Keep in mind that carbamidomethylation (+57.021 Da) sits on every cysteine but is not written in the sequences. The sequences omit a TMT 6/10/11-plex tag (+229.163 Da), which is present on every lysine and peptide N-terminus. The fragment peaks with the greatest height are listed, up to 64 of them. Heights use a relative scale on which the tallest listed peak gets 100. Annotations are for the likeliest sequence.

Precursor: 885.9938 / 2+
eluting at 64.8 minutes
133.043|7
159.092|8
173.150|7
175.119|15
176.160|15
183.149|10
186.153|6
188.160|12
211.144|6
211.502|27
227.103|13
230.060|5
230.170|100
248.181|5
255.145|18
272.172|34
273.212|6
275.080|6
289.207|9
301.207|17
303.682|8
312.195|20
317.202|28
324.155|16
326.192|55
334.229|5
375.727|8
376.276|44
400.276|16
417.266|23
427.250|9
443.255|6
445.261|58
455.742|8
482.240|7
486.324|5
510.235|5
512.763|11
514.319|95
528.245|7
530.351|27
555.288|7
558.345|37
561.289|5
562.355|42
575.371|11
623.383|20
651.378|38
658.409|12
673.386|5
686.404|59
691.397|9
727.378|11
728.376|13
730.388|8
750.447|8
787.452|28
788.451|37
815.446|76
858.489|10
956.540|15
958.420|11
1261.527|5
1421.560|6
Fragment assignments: 230.170 (whole tag) | 815.446 (b(5)+) | 686.404 (b(4)+) | 445.261 (b(2)+) | 376.276 (y(1)+) | 562.355 (y(2)+) | 788.451 (y(4)+) | 558.345 (b(3)+) | 317.202 (b(1)+) | 787.452 (a(5)+) | 530.351 (a(3)+) | 417.266 (a(2)+) | 324.155 (int(PPE)) | 956.540 (y(6)+) | 658.409 (a(4)+) | 427.250 (b(2)-H2O+) | 289.207 (a(1)+) | 691.397 (y(3)+) | 159.092 (immonium W) | 443.255 (y(5)++) | 510.235 (int(PPEW)) | 673.386 (y(3)-H2O+)
Top candidate: SQLQEAPPEWK [99%]
PTMs: only the fixed ones | Elemental formula: C75[13C]8H129N17[15N]2O23 | Error: +0.7 ppm | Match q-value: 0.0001 | From protein: Fibrinogen alpha chain (Fga, E9PV24) | Species: Mus musculus | Neutral mass: 1769.973 Da | Residues the ladder does not order: none

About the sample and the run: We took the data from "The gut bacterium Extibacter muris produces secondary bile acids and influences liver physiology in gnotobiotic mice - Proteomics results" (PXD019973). The biological material was derived from Mus musculus. Conditions of this sample: material: liver. Digestion was done with trypsin. Spectra were acquired on Q Exactive HF.